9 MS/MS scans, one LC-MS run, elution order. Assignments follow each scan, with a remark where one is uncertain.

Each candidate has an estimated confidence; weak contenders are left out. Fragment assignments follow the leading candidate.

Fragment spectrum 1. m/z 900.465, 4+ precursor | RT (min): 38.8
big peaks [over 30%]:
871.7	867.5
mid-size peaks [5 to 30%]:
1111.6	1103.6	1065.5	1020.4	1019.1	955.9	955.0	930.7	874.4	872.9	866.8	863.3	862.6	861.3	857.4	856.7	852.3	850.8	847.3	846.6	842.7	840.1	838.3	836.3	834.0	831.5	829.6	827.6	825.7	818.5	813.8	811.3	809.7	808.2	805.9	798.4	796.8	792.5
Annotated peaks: 1020.4 is y10+; 792.5 is b6-NH3+; 955.0 is y18++ or b16++
Ranking:
1. DQPRRRRQAPQGNEAFAREGKEARANNAAHPV isolated at M+1 (tentative)

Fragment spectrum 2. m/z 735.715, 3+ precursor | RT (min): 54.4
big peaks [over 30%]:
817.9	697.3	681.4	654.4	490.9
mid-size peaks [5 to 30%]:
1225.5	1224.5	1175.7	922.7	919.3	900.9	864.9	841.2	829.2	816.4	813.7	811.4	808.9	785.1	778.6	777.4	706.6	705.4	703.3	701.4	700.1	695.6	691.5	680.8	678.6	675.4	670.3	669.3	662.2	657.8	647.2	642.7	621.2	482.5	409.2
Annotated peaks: 409.2 is y3+; 490.9 is y8++; 817.9 is y14++; 621.2 is y16+++; 654.4 is y17+++; 1224.5 is b11+; 777.4 is y6-NH3+; 811.4 is b15-H2O++; 1225.5 is b11+ iso1
Ranking:
1. DEVARPAC[Carbamidomethyl]IPDSVKTRRAY isolated at M+1 (tentative)

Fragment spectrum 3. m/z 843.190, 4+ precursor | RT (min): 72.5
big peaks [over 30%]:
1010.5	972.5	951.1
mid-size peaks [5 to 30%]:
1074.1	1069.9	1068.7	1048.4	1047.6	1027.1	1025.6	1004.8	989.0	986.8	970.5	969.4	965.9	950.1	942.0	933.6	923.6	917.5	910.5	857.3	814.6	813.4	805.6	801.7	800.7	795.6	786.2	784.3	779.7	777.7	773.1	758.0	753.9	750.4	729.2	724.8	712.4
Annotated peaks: 784.3 is y6+; 969.4 is y8+; 1068.7 is y9+; 972.5 is y16++; 970.5 is y8+ iso1; 1069.9 is y9+ iso1
Ranking:
1. DLLNPSHESEM[Oxidation]RKHKLKQLVQGPRSFFM isolated at M+1 (fair)
2. DLLNPSHESEMRKHKLKQLVQGPRSFFM[Oxidation] isolated at M+1 (speculative)
Localization is not certain.

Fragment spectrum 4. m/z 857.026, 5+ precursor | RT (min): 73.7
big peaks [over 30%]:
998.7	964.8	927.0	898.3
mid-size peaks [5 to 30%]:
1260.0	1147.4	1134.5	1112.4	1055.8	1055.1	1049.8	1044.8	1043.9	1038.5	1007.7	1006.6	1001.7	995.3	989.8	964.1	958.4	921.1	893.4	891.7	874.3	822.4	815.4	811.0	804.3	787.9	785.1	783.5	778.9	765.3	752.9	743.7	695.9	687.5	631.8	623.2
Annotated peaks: 787.9 is y12++; 1055.1 is y17++; 1147.4 is y19++; 1260.0 is y21++; 927.0 is y24+++; 1049.8 is y27+++; 765.3 is b6+; 893.4 is b7+; 1006.6 is b8+; 1134.5 is b9+; 631.8 is b10++; 695.9 is b11++
Ranking:
1. DQQHQQQLQQQLSATPQAINPPPERSSFRNYQKQNF isolated at M+1 (tentative)
2. DQQHQQQLQQQLSATPQAINPPPERSSFRNYQKQN[Deamidated]F (speculative)
3. DQQHQQQLQQQLSATPQAINPPPERSSFRN[Deamidated]YQKQNF (speculative)
The 1 Da shift has two readings: isotope or deamidation.

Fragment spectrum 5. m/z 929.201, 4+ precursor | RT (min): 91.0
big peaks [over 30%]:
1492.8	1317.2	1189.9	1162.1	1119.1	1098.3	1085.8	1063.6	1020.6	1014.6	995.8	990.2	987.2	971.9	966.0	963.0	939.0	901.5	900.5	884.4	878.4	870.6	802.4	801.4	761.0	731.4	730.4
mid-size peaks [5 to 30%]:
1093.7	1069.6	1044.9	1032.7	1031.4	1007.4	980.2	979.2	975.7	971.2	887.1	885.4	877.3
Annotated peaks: 730.4 is y7+; 801.4 is y8+; 900.5 is y9+; 1063.6 is y10+; 884.4 is b26+++; 1031.4 is b20-H2O++ or b20-NH3++; 731.4 is y7+ iso1; 802.4 is y8+ iso1; 901.5 is y9+ iso1
Ranking:
1. DGNDFKFEPPTGAGLPSKGYDPGSNTYVAPSSVNVK isolated at M+1 (tentative)

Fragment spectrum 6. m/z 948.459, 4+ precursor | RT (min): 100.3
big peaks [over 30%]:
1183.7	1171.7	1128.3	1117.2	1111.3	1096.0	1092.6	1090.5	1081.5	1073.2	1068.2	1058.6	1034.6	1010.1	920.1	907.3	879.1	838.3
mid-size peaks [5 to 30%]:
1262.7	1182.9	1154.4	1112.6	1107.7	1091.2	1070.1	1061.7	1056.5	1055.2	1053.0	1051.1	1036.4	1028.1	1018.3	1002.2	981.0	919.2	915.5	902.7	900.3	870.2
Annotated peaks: 1090.5 is y9+; 1056.5 is y18++; 1096.0 is b20++; 920.1 is b26+++; 1068.2 is b30+++
Ranking:
1. DQSNEGIAHVSRPISSVQFHPEARGGPMDTFYLF isolated at M+1 (good)

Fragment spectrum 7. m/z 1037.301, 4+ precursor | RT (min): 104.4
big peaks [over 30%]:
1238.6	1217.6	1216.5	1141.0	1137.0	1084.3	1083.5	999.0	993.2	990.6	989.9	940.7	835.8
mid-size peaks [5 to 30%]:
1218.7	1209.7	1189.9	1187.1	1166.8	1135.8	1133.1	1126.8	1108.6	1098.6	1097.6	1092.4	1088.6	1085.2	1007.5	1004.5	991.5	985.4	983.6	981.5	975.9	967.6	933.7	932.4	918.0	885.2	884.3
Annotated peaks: 933.7 is y8+; 1083.5 is y20++; 1189.9 is y22++; 1238.6 is y23++; 967.6 is b8+; 835.8 is b14++; 940.7 is b16++
Ranking:
1. DQEHLDDNRVLGYNPLVPAALVQQEIPVSETSRKVIT isolated at M+2 (good)

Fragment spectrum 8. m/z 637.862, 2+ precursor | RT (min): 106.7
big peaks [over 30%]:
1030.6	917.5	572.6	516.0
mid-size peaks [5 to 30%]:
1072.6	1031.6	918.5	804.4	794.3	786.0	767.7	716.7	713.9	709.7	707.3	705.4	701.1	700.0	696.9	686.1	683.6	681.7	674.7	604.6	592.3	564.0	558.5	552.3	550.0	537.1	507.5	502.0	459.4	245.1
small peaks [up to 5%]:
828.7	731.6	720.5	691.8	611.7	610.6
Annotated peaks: 245.1 is y2+; 683.6 is y6+; 1072.6 is y9+; 537.1 is y9++; 592.3 is b5+; 804.4 is b7+; 917.5 is b8+; 459.4 is b8++; 1030.6 is b9+; 516.0 is b9++; 572.6 is b10++; 918.5 is b8+ iso1; 1031.6 is b9+ iso1
Ranking:
1. AMFKNPDILLL (firm)

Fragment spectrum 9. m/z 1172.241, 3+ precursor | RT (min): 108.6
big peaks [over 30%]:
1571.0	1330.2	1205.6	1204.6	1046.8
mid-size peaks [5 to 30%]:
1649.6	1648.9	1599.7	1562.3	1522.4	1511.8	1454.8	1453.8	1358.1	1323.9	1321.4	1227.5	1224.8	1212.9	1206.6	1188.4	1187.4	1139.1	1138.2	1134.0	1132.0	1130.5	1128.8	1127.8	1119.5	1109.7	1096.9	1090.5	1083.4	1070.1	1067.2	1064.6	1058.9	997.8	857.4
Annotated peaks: 857.4 is y10+; 1130.5 is y13+; 1358.1 is b27++; 1571.0 is b32++; 1599.7 is b33++; 1648.9 is b34++
Ranking:
1. DKQVEN[Deamidated]TSTSNPPVSVEGSENLASSVGGPTAVGVSL (speculative)
2. DKQVENTSTSNPPVSVEGSEN[Deamidated]LASSVGGPTAVGVSL (speculative)
3. DKQVENTSTSN[Deamidated]PPVSVEGSENLASSVGGPTAVGVSL (speculative)
4. DKQ[Deamidated]VENTSTSNPPVSVEGSENLASSVGGPTAVGVSL (speculative)
Localization is not certain.

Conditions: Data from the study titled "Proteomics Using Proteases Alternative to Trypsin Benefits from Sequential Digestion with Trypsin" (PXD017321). Organism of origin: Schizosaccharomyces pombe OY26. Cells lysed in RIPA with protease inhibitors, short in-gel run on 4-12% Bis-Tris gel, reduction/alkylation, in-gel digestion (AspN or GluC, 16 h), C18 StageTip desalting; nanoLC C18 110 min gradient, Orbitrap Elite, top-20 CID in ion trap. Experimental condition: strain: oy26; material: whole cell lysate; extract: in-gel digest with AspN. Proteins were subjected to digestion with Asp-N. Tandem mass spectra were obtained on LTQ Orbitrap Elite by means of CID fragmentation. Fragment masses are of low resolution, good to about 0.5 m/z.